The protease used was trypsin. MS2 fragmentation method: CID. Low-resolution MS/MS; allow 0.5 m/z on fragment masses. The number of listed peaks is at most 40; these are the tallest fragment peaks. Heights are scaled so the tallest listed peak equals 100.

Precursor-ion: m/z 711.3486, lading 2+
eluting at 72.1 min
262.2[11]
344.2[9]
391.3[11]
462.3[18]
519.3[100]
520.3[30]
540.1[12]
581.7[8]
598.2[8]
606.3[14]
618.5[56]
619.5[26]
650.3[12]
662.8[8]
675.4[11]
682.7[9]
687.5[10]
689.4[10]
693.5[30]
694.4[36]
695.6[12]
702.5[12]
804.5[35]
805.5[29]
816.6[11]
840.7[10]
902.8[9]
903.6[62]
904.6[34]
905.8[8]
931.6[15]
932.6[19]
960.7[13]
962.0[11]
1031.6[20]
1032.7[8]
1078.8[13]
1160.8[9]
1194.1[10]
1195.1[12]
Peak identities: y_2 = 262.2, y_3 = 391.3, y_4 = 462.3, y_5 = 519.3, y_6 = 618.5, y_8 = 816.6, y_9 = 931.6, y_10 = 1078.8, y_10^2+ = 540.1, b_3 = 344.2, b_5 = 606.3, b_7 = 804.5, b_8 = 903.6, b_9 = 960.7, b_10 = 1031.6, b_11 = 1160.8, b_6-H2O = 687.5, a_9 = 932.6, prec-H2O^2+ = 702.5, y_5 isotope = 520.3, y_6 isotope = 619.5, b_8 isotope = 904.6, b_10 isotope = 1032.7
Matches:
  DLDFDVVVGAESR - confident
Error: -0.5 ppm
Cleavages seen: 8 of 12
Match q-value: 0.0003
Protein match: Adenine phosphoribosyltransferase (apt, A0A1M5YV89)
Location: 47-59